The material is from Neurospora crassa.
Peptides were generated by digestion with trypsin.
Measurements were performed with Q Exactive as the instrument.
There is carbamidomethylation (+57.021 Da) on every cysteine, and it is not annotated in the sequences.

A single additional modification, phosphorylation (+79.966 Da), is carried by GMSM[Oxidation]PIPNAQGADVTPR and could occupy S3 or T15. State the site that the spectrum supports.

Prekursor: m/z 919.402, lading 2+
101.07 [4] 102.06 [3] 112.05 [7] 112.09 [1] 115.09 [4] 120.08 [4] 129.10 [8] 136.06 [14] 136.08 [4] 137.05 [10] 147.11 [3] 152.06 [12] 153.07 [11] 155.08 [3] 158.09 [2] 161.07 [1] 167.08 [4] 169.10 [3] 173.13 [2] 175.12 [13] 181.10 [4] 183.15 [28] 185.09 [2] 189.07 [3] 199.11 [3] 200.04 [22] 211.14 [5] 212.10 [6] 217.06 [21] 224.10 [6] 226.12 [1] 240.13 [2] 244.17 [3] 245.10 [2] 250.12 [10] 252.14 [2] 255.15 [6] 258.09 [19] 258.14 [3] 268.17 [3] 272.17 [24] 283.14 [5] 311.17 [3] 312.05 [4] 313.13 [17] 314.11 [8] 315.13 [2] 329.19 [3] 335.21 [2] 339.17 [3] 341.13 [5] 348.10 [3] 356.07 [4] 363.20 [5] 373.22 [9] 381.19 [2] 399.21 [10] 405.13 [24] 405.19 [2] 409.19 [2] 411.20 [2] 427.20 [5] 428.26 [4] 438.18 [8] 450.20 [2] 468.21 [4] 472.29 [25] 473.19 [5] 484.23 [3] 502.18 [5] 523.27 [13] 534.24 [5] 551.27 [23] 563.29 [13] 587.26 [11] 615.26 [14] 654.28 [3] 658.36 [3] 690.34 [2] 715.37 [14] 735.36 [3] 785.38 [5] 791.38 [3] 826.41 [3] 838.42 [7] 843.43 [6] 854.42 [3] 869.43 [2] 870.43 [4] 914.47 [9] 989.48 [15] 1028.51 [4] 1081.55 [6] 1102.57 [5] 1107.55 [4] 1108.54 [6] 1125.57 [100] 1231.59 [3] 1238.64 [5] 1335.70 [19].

The modification is placed on S3, which gives GMS[Phospho]M[Oxidation]PIPNAQGADVTPR. With the modification on S3 there is a fit to y4+ at 472.29, y11+ at 1125.57 and y13+ at 1335.70; with it on T15 there is not.

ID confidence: very high, 99%
Assignments: 175.12 [y1+], 272.17 [y2+], 373.22 [y3+], 472.29 [y4+], 658.36 [y6+], 715.37 [y7+], 843.43 [y8+], 914.47 [y9+], 1028.51 [y10+], 1125.57 [y11+], 563.29 [y11++], 1238.64 [y12+], 1335.70 [y13+], 189.07 [b2+], 356.07 [b3+], 158.09 [y1-NH3+], 255.15 [y2-NH3+], 826.41 [y8-NH3+], 1107.55 [y11-H2O+], 1108.54 [y11-NH3+], 258.09 [b3-H3PO4+], 405.13 [b4-H3PO4+], 502.18 [b5-H3PO4+], 615.26 [b6-H3PO4+], 161.07 [a2+], 181.10 [internal TP-H2O], 183.15 [internal PI-CO], 199.11 [internal TP], 211.14 [internal PI], 212.10 [internal PN], 245.10 [internal M[Oxidation]P], 283.14 [internal PNA], 411.20 [internal PNAQ], 101.07 [Imm-Q], 112.09 [Imm-R-NH3]